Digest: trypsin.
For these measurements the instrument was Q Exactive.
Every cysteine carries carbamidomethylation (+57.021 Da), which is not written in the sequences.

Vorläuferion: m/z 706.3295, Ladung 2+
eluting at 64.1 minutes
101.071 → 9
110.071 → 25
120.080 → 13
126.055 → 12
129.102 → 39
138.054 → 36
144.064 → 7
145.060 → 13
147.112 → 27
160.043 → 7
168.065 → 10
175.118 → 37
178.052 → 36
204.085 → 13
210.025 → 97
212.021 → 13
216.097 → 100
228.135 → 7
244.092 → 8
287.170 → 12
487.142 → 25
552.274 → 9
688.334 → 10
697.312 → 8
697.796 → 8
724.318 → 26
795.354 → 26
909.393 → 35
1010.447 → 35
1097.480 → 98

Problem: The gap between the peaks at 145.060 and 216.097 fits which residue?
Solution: The gap equals 71.037 and corresponds to alanine (A), which has a residue mass of 71.037.

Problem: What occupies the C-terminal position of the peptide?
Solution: R = arginine.

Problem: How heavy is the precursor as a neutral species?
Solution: Subtract 1.00728 from the m/z and multiply the result by 2: 1410.644 Da.

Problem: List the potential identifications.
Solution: {"SGAVSTNAGDEFTR": 0.99}

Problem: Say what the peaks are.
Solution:
175.118,y1+
552.274,y4+
724.318,y6+
795.354,y7+
909.393,y8+
1010.447,y9+
1097.480,y10+
145.060,b2+
216.097,b3+
688.334,b8+
697.312,precursor-H2O++
697.796,precursor-NH3++
228.135,internal GAV
244.092,internal AGD
120.080,immonium F

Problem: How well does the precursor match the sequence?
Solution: Calculated m/z: 706.3260; error: +4.9 ppm.

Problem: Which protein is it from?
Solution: Cytochrome P450 4e2 (Cyp4e2, Q27606), residues 260 to 273.

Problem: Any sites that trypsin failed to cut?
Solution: None present.